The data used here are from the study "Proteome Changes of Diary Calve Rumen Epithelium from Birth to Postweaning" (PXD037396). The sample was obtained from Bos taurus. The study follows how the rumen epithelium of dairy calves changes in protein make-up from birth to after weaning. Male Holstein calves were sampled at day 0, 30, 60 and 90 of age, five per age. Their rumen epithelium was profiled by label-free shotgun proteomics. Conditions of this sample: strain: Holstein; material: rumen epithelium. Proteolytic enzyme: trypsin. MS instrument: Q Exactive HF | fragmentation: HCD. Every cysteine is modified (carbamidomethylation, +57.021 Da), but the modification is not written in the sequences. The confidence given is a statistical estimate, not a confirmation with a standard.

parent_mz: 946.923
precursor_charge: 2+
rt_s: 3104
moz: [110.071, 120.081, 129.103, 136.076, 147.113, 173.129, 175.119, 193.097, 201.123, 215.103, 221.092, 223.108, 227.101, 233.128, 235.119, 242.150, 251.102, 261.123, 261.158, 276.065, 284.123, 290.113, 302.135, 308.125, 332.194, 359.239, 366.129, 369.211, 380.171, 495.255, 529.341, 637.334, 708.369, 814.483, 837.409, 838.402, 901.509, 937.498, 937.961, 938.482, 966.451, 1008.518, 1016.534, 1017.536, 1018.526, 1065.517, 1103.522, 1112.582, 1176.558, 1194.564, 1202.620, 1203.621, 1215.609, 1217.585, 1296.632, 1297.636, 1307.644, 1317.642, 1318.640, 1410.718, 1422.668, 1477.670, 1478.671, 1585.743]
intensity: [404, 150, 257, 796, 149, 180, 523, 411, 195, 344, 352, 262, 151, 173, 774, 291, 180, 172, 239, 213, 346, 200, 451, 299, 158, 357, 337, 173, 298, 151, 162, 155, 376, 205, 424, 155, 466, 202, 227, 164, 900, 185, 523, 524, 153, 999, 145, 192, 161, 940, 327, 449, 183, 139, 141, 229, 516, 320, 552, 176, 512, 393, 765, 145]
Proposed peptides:
1. GYSYDLEVEEAYDLAR (highly likely)
Mods: none | Calculated mass: 1891.8476 Da | Intensity explained: 40% | Bond coverage: 12 of 15 | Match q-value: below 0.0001 | Protein: Proteasome subunit beta type-5 (PSMB5, Q32KL2) | Location: 201-216
Labelled peaks: immonium Y (136.076), y1 (175.119), a2 (193.097), b2 (221.092), b3-H2O (290.113), b3 (308.125), y3 (359.239), internal SYD (366.129), y5 (637.334), y6 (708.369), y7 (837.409), y8 (966.451), y9 (1065.517), y10-H2O (1176.558), y10 (1194.564), y11 (1307.644), y12 (1422.668), y13 (1585.743)